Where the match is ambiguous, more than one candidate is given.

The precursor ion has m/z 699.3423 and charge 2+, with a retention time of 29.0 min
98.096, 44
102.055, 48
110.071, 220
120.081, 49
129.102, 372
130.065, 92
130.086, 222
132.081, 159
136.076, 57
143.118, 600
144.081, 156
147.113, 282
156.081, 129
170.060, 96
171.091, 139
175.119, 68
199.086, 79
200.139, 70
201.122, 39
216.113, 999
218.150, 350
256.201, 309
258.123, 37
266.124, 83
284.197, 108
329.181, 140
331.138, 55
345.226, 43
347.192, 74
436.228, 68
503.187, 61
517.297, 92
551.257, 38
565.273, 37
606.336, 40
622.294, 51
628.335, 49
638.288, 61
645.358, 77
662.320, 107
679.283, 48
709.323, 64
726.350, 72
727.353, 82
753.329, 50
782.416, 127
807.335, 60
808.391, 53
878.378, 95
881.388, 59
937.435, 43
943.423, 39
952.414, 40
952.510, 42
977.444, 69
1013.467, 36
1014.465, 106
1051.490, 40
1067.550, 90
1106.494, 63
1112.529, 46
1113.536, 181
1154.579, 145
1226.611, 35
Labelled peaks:
- imm E, 102.06
- imm H, 110.07
- y1-18, 129.10
- y1-17, 130.09
- y1, 147.11
- y2-18, 200.14
- y2-17, 201.12
- a1, 216.11
- y2, 218.15
- HQ internal, 266.12
- y3-18, 329.18
- b2, 331.14
- y3, 347.19
- GLHQ internal, 436.23
- b4, 503.19
- y5, 517.30
- y6-17, 628.34
- y6, 645.36
- b6, 753.33
- y7, 782.42
- b7, 881.39
- b8, 952.41
- y9, 952.51
- b9, 1051.49
- y10, 1067.55
- y11, 1154.58
Peptide: [+57.0215]-WSDGLHQAVEAK
Posterior probability: 90%
Elemental formula: C61H92N18O20; Calculated monoisotopic mass: 1396.6735 Da; Explained intensity: 52%; Source protein: Protein translocase subunit SecA (secA, Q8X996); Position in protein: 349-360; Organism: Escherichia coli; Observed mass: 1396.670 Da; Order not fixed by the main ion series: none

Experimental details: organism=Escherichia coli. Peptides were generated by digestion with trypsin. The instrument in this experiment was Q Exactive; ions were fragmented by HCD.